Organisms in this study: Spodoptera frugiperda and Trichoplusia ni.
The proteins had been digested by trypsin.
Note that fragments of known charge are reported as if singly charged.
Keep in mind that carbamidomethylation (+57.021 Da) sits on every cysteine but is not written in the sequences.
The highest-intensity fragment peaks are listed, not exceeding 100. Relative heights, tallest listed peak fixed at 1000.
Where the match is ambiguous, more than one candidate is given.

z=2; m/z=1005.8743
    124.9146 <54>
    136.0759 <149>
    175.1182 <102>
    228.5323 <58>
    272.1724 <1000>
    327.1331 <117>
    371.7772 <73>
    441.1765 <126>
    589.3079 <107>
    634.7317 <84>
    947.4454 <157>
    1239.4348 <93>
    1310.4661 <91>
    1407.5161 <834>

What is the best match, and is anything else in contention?
YYNYPACEECNCDPR
Reliability: 99%
Other contenders: n/a

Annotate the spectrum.
136.0759 immonium Y, 175.1182 y1, 272.1724 y2, 327.1331 b2, 441.1765 b3, 1239.4348 y9, 1310.4661 y10, 1407.5161 y11